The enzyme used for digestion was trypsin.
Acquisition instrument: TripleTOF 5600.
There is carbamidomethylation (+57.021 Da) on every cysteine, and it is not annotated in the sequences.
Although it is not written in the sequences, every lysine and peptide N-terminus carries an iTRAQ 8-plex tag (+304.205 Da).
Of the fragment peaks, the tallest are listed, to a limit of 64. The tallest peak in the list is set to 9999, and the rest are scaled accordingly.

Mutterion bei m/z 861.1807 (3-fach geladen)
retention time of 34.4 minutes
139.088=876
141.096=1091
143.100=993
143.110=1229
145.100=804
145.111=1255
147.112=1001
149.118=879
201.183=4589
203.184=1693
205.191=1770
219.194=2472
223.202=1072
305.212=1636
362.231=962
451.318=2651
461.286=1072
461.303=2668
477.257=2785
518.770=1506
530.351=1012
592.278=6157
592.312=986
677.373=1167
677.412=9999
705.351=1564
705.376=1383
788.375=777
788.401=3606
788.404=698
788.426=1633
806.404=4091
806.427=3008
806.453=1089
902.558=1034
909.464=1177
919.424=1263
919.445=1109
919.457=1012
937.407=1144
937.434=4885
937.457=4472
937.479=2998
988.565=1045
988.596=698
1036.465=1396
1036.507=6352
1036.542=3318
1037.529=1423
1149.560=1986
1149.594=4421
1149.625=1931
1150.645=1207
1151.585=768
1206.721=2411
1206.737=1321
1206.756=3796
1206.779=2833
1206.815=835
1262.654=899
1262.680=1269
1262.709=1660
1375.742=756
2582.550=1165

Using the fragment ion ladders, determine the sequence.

The neutral mass is 2580.520 Da for the 3+ precursor at m/z 861.1807.

y ladder from the C-terminus, baseline water + proton = 19.018:
y1 451.318: +432.300 = K(+304.21)
y3 677.412: +226.094 = perhaps E + P (order unknown)
y5 1206.756: +529.344 = perhaps K(+304.21) + P (order unknown)
From: last y ion; to: whole peptide (MH+); difference: 1374.77 = a stretch of undetermined residues

Series: b; read from: N-terminus; start: a proton (1.007):
b1 362.231: +361.224 = G with the terminal +304.21
b2 477.257: +115.026 = D
b3 592.278: +115.021 = D
b4 705.376: +113.098 = L/I
b5 806.427: +101.051 = T
b6 937.457: +131.030 = M
b7 1036.542: +99.085 = V
b8 1149.625: +113.083 = L/I
b9 1262.709: +113.084 = L/I

Across the two ladders, b 1262.709 to the complement of y 1206.756: 113.07 = L/I

Putting the steps together: GDDLTMVLLL[gap 529.344][gap 226.094]K. This is not a full sequence. Each L may be isoleucine.

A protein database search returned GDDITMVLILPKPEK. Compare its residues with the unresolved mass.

PK[+304.2054] accounts for the 529.344 gap (calc. 529.353).
PE accounts for the 226.094 gap (calc. 226.095).
Total: 2580.533 Da calculated, 2580.520 Da from the precursor.

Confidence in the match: 99%
Peak labels:
| m/z | ion |
|---|---|
| 677.41 | y3 |
| 592.28 | b3 |
| 937.46 | b6 |
| 1206.76 | y5 |
| 1036.54 | b7 |
| 806.43 | b5 |
| 477.26 | b2 |
| 451.32 | y1 |
| 1149.63 | b8 |
| 1262.71 | b9 |
| 305.21 | intact tag |
| 705.38 | b4 |
| 909.46 | a6 |
| 677.37 | a4 |
| 919.45 | b6-H2O |
| 362.23 | b1 |
| 788.40 | b5-H2O |